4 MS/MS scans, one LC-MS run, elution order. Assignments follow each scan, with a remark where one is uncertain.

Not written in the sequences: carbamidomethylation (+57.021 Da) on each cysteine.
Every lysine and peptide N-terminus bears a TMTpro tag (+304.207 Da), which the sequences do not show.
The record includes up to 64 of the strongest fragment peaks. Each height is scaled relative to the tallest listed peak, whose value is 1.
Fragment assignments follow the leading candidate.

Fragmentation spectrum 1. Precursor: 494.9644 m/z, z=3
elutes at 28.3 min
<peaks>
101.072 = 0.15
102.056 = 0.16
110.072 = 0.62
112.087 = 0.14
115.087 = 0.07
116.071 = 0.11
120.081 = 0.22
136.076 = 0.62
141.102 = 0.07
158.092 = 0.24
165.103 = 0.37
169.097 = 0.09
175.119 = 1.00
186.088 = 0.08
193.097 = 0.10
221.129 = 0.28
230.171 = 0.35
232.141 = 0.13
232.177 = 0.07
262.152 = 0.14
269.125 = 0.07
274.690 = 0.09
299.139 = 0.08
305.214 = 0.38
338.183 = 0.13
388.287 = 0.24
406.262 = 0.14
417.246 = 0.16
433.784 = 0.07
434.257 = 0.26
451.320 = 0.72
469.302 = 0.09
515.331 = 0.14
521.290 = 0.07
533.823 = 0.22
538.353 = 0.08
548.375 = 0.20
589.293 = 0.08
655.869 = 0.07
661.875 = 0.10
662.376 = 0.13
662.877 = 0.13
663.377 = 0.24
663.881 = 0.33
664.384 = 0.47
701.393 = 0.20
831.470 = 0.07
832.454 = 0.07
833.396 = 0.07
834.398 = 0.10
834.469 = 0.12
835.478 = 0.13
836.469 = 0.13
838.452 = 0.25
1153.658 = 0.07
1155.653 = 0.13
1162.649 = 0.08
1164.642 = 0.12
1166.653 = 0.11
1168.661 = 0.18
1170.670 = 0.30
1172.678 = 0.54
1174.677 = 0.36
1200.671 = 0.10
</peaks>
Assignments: 102.056: imm. E | 112.087: imm. R-NH3 | 158.092: y1-NH3 | 175.119: y1 | 305.214: intact tag | 406.262: a1 | 417.246: y3 | 433.784: b2 2+ | 434.257: b1 | 469.302: b3 2+ | 533.823: b4 2+
Hits:
- EKAEIER (0.45)

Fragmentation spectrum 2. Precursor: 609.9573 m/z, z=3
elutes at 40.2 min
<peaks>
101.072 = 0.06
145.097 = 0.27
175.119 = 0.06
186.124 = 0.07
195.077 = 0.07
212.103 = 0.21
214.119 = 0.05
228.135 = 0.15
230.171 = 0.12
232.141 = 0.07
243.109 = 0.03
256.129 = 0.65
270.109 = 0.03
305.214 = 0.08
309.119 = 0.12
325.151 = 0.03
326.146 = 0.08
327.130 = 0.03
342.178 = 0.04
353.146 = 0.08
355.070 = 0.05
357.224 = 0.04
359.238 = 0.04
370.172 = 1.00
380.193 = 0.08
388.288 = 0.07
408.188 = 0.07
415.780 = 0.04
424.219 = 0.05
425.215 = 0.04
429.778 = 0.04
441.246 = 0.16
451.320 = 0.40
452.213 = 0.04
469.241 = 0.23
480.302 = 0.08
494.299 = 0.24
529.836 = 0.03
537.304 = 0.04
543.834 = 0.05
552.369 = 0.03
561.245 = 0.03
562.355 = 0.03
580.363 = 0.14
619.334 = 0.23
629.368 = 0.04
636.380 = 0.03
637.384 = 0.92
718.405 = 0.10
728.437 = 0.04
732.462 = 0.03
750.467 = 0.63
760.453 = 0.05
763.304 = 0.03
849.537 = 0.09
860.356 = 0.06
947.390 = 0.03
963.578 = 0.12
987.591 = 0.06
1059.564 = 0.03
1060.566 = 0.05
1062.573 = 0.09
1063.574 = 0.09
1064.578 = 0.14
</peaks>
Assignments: 175.119: y1 | 232.141: y2 | 305.214: intact tag | 561.245: y5-CH4SO | 619.334: b4 | 718.405: b5 | 763.304: y7-CH4SO | 860.356: y8-CH4SO | 947.390: y9-CH4SO
Hits:
- AGADVVSPSDMM[Oxidation]DGR (0.50)
- AGADVVSPSDM[Oxidation]MDGR (0.35)
Localization is not certain.

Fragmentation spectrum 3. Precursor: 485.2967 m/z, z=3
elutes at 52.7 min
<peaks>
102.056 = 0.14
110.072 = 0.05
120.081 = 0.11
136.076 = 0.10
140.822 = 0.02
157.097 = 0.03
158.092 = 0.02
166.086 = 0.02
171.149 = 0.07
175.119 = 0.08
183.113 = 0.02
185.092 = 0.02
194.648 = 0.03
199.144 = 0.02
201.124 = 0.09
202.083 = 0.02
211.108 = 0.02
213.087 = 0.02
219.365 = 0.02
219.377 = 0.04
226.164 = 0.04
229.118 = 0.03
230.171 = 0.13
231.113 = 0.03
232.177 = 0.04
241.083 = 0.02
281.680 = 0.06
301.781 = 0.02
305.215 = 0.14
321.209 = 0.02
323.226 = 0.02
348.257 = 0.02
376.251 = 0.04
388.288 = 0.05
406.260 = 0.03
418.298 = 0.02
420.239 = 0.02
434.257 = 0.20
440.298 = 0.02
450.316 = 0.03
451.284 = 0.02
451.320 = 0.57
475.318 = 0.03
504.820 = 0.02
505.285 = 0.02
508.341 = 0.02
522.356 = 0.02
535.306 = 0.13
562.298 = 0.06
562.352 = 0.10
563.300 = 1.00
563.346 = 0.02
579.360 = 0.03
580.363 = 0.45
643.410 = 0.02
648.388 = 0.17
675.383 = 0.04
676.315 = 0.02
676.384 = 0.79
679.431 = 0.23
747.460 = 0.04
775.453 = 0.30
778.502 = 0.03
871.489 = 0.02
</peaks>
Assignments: 102.056: imm. E | 171.149: int(VV-CO) | 199.144: int(VV) | 201.124: int(VE-CO) | 211.108: int(VE-H2O) | 226.164: y1 2+ | 229.118: int(VE) | 281.680: y2-H2O 2+ | 305.215: intact tag | 406.260: a1 | 434.257: b1 | 451.320: y1 | 535.306: a2 | 562.352: y2-H2O | 563.300: b2 | 580.363: y2 | 648.388: a3 | 676.384: b3 | 679.431: y3 | 747.460: a4 | 775.453: b4 | 778.502: y4
Hits:
- EEIVVEK (0.90)

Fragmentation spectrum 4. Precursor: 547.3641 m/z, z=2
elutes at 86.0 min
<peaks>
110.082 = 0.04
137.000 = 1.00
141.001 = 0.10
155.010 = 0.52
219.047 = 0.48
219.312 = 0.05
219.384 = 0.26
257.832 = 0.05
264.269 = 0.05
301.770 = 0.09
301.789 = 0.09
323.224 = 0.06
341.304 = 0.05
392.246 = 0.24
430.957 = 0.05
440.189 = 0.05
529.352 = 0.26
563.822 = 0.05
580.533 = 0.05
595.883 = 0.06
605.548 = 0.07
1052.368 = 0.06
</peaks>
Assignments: none made
Hits: unknown

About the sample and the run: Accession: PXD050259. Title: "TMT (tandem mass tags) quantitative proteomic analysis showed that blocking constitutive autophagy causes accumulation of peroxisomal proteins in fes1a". The sample originates from Arabidopsis thaliana. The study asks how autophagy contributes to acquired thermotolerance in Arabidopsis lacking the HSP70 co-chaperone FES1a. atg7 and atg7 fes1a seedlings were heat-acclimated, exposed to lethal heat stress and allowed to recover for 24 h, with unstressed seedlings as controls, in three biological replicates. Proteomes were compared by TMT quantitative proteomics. Sample conditions: material: seedlings; medium: MS solid medium. The proteins had been digested by trypsin. The instrument in this experiment was Q Exactive HF; ions were fragmented by HCD.